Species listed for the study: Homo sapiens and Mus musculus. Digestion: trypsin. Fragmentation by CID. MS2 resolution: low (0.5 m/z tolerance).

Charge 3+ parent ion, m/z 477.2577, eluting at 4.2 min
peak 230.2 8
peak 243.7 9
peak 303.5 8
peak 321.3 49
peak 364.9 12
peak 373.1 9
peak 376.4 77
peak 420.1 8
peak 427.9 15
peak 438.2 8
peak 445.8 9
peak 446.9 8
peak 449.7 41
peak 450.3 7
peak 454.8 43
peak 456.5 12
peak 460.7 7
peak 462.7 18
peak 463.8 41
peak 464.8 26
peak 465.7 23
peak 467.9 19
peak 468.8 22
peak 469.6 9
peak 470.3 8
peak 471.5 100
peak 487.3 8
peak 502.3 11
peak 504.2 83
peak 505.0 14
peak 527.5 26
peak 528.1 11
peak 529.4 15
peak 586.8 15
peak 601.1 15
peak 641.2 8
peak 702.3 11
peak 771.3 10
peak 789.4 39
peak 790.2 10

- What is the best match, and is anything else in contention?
  TRDEVTSHQK(+229.16) (99%)

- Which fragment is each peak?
  - 376.4: y1
- 504.2: y2
- 641.2: y3
- 321.3: y3²⁺
- 364.9: y4²⁺
- 529.4: y7²⁺
- 586.8: y8²⁺
- 373.1: b3
- 502.3: b4
- 601.1: b5
- 702.3: b6
- 789.4: b7
- 463.8: b8²⁺
- 528.1: b9²⁺
- 487.3: y2-NH3
- 771.3: b7-H2O
- 454.8: b8-H2O²⁺
- 230.2: a2
- 471.5: p-H2O³⁺
- 505.0: y2+i
- 790.2: b7+i

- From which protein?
  CAP-Gly domain-containing linker protein 1 (Clip1, Q922J3, Mus musculus), residues 1142 to 1151.

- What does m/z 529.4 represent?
  The identity of the m/z 529.4 peak is y7²⁺: the last 7 residues (EVTSHQK), charge 2+.

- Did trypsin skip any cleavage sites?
  Missed cleavage count: 1; located after R2.